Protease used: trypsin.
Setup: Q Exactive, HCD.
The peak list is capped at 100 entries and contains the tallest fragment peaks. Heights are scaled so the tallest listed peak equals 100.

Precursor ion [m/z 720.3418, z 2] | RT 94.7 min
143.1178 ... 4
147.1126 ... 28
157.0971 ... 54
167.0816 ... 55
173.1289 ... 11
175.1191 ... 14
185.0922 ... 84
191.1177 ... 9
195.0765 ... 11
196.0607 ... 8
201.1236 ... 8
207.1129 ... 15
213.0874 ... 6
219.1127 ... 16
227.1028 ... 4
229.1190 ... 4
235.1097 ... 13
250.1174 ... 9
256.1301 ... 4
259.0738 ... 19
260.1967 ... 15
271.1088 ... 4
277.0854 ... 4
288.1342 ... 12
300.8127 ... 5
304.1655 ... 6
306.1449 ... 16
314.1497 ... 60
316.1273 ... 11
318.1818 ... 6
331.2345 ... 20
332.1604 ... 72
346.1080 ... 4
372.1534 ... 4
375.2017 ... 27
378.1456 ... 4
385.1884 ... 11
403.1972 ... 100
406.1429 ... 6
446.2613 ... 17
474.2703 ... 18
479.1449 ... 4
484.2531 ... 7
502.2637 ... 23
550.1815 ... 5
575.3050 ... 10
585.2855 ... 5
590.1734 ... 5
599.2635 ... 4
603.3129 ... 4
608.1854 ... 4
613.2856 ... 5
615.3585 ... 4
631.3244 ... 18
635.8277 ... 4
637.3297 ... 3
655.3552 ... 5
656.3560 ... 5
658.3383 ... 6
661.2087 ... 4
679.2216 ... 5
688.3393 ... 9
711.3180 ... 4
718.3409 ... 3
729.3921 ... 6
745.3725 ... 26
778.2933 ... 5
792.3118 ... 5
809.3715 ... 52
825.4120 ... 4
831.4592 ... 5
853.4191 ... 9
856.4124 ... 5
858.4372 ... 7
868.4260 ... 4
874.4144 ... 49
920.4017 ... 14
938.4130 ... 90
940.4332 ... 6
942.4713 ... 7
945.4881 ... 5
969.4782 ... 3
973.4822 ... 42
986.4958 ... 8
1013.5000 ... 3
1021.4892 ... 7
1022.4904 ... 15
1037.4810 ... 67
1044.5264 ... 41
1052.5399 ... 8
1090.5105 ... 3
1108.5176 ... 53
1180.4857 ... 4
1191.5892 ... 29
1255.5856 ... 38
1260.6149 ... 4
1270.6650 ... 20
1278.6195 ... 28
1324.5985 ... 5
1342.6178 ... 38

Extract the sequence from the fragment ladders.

Precursor record: m/z 720.3418 | charge 2+ | neutral mass 1438.669 Da.

y-ion ladder, read starting at the C-terminus, from H2O plus a proton (19.018):
y1 147.1126: +128.0948 = K
y2 260.1967: +113.0841 = L/I
y3 331.2345: +71.0378 = A
y4 446.2613: +115.0268 = D
y5 575.3050: +129.0437 = E
y7 809.3715: +234.0665 = perhaps M(+15.99) + S (order unknown)
y8 938.4130: +129.0415 = E
y9 1037.4810: +99.0680 = V
y10 1108.5176: +71.0366 = A
y11 1255.5856: +147.0680 = F
y12 1342.6178: +87.0322 = S
Spacing between the final y ion and MH+: 97.06 = P

b ladder, starting at 1.007 for a proton, read from the N-terminus:
b2 185.0922: +184.0849 = perhaps P + S (order unknown)
b3 332.1604: +147.0682 = F
b4 403.1972: +71.0368 = A
b5 502.2637: +99.0665 = V
b7 718.3409: +216.0772 = perhaps D + T, or E + S (order unknown)
b 1180.4857: +462.1448 = an unresolved gap
Gap from the last b ion to MH+ - H2O: 241.18 = perhaps K + L/I (order unknown)

Given the precursor mass, the b ion at 718.3409 and the y ion at 809.3715 break bonds that are 87.03 apart: S
Given the precursor mass, the b ion at 718.3409 and the y ion at 575.3050 break bonds that are 147.04 apart: M(+15.99)

Result: PSFAVESM[Oxidation]EDALK, 1438.665 Da (calculated). The masses do not tell L from I, so that choice is not read from the ladders.

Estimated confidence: 0.99
Fragment ions:
  147.11 y1
  260.20 y2
  331.23 y3
  446.26 y4
  575.31 y5
  809.37 y7
  938.41 y8
  1037.48 y9
  1108.52 y10
  1255.59 y11
  1342.62 y12
  185.09 b2
  332.16 b3
  403.20 b4
  502.26 b5
  718.34 b7
  1180.49 b11
  658.34 y6-CH4SO
  745.37 y7-CH4SO
  874.41 y8-CH4SO
  920.40 y8-H2O
  973.48 y9-CH4SO
  1044.53 y10-CH4SO
  1090.51 y10-H2O
  1191.59 y11-CH4SO
  1278.62 y12-CH4SO
  1324.60 y12-H2O
  167.08 b2-H2O
  314.15 b3-H2O
  385.19 b4-H2O
  484.25 b5-H2O
  157.10 a2
  304.17 a3
  375.20 a4
  474.27 a5
  688.34 prec-CH4SO^2
  191.12 internal FA-CO
  201.12 internal VE-CO
  207.11 internal SF-CO
  219.11 internal FA
  229.12 internal VE
  235.11 internal SF
  259.07 internal M[Oxidation]E-H2O
  277.09 internal M[Oxidation]E
  288.13 internal SFA-H2O
  306.14 internal SFA
  318.18 internal FAV
  479.14 internal SM[Oxidation]ED